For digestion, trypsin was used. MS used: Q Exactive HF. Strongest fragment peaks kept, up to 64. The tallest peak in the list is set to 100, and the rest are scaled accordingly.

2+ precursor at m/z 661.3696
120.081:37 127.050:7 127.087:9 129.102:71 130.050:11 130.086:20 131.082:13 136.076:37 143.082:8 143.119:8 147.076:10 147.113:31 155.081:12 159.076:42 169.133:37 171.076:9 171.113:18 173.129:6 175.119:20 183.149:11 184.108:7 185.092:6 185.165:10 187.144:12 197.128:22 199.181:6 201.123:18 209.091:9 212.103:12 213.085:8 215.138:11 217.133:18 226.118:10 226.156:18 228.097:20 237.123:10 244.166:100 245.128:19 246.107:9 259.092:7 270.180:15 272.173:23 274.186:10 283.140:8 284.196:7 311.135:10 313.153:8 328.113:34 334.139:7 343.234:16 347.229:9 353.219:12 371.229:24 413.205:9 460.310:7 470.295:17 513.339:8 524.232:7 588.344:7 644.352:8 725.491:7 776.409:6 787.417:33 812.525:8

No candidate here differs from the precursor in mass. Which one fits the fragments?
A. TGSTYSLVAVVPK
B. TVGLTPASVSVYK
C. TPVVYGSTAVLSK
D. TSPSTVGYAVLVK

A. Per candidate, the matched b and y ions number 8 for A, 3 for B, 2 for C and 1 for D.

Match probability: 99%
Matched peaks: 147.113 -> y1, 244.166 -> y2, 343.234 -> y3, 513.339 -> y5, 725.491 -> y7, 812.525 -> y8, 159.076 -> b2, 246.107 -> b3, 129.102 -> y1-H2O, 130.086 -> y1-NH3, 226.156 -> y2-H2O, 228.097 -> b3-H2O, 131.082 -> a2, 270.180 -> int(VAV), 284.196 -> int(LVA), 371.229 -> int(SLVA), 136.076 -> immonium Y